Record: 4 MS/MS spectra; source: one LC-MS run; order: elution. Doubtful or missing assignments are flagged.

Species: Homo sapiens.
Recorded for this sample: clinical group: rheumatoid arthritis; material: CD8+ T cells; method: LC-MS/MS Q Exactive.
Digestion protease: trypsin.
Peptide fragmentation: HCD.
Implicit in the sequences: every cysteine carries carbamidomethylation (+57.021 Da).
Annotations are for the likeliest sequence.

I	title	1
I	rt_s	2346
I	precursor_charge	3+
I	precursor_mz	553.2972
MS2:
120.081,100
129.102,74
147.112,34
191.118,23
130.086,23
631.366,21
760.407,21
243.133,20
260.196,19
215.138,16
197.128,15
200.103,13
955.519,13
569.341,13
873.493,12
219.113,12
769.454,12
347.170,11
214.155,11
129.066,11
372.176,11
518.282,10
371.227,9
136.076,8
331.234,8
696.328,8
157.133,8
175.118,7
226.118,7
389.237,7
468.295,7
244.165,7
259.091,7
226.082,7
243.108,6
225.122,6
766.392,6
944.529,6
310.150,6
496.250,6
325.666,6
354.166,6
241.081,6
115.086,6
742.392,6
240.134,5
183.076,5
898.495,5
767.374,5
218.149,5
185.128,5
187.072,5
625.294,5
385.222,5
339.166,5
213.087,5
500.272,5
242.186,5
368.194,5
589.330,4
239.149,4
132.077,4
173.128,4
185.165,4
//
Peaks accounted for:
ion	m/z
y(1)	147.112
y(2)	260.196
y(3)	389.237
y(4)	518.282
y(5)	631.366
y(6)	760.407
y(7)	873.493
y(8)	944.529
b(3)	385.222
y(1)-H2O	129.102
y(1)-NH3	130.086
y(2)-H2O	242.186
y(3)-H2O	371.227
y(4)-H2O	500.272
y(6)-H2O	742.392
b(2)-H2O	239.149
b(2)-NH3	240.134
b(2)-H2O²⁺	120.081
b(3)-NH3	368.194
b(4)-NH3	496.250
b(5)-NH3	625.294
b(6)-NH3	696.328
b(7)-NH3	767.374
internal AL-CO	157.133
internal AL	185.128
internal LE-CO	215.138
internal LE-H2O	225.122
internal EE-H2O	241.081
internal LE	243.133
internal EE	259.091
internal ELE-H2O	354.166
internal ELE	372.176
Match: QKQQEAALELEELK at M+1 (prob. 90%)
Residues whose order the peaks leave open: Q1-Q3, Q4-A6

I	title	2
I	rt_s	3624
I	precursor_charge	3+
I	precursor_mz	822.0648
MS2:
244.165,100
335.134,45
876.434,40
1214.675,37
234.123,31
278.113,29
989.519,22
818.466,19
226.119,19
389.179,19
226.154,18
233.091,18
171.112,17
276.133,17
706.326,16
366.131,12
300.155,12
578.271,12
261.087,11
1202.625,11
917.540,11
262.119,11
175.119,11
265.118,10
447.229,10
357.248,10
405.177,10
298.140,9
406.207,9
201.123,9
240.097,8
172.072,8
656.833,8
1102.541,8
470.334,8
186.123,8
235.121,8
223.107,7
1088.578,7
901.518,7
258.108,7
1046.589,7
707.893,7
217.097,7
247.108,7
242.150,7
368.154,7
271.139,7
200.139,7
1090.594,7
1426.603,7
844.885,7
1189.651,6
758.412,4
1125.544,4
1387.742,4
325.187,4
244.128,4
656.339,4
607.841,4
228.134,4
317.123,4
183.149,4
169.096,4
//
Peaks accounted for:
ion	m/z
y(1)	175.119
y(4)	447.229
y(5)	578.271
y(6)	706.326
y(8)	876.434
y(9)	989.519
y(10)	1088.578
y(11)	1202.625
y(13)	1387.742
b(2)	262.119
a(2)	234.123
Match: NFSDN(deam)QLQEGKNVIGLQMGTNR (prob. 40%) / NFSDNQ(deam)LQEGKNVIGLQMGTNR (prob. 25%) / NFSDNQLQ(deam)EGKNVIGLQMGTNR (prob. 20%) / something else (prob. 15%)
Localization is not certain.

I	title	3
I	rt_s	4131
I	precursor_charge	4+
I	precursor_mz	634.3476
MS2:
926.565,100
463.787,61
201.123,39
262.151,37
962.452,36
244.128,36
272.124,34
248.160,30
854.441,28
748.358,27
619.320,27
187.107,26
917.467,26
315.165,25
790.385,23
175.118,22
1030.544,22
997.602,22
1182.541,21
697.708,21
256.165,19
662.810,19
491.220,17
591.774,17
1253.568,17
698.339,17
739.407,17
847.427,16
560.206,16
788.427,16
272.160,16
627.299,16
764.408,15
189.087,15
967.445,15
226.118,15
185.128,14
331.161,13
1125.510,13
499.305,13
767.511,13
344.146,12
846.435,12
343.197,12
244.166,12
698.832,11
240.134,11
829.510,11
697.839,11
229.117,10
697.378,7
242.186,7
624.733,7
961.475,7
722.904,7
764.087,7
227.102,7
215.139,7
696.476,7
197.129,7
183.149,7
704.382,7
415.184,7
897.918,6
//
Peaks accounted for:
ion	m/z
y(1)	175.118
y(2)	262.151
y(4)	491.220
y(5)	619.320
y(6)	748.358
y(7)	847.427
y(8)	962.452
y(9)	1125.510
y(10)	1182.541
y(10)²⁺	591.774
y(11)	1253.568
y(11)²⁺	627.299
y(12)²⁺	662.810
y(13)²⁺	698.339
y(15)²⁺	790.385
y(16)²⁺	854.441
y(20)³⁺	697.708
y(22)³⁺	764.408
b(3)	244.128
b(4)	331.161
b(3)-H2O	226.118
internal LAA	256.165
internal SLA	272.160
internal SLAA	343.197
internal DVE	344.146
Match: SGVSLAALKKALAAAGYDVEKNN(deam)SR (prob. 85%) / SGVSLAALKKALAAAGYDVEKN(deam)NSR (prob. 5%)
Localization is not certain.
Residues whose order the peaks leave open: S1-V3, A6-K9, A11-L12, N22-N23

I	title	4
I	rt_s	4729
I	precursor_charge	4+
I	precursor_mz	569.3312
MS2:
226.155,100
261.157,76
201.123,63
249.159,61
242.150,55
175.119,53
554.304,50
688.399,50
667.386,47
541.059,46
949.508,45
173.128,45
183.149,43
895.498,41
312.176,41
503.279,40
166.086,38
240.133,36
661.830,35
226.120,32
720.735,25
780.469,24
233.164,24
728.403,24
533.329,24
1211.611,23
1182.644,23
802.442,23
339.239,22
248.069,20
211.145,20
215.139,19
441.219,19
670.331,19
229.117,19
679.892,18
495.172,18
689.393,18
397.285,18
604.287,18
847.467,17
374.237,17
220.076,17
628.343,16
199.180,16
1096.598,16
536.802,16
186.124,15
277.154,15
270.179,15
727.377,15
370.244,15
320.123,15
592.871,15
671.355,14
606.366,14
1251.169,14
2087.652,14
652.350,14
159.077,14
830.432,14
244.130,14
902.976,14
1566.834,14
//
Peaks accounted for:
ion	m/z
y(2)	261.157
y(3)	374.237
y(4)	503.279
y(6)	688.399
y(7)	802.442
y(8)	949.508
y(9)	1096.598
y(10)	1211.611
y(11)²⁺	670.331
y(14)²⁺	847.467
y(18)³⁺	720.735
b(2)	211.145
b(3)	339.239
y(2)-NH3	244.130
y(11)-NH3²⁺	661.830
y(15)-NH3²⁺	902.976
a(2)	183.149
internal KIQ	370.244
Match: IPKIQKLLQDFFNGKELNK at M+1 (prob. 90%)
Residues whose order the peaks leave open: I4-Q5, K6-L8, G14-K15, N18-K19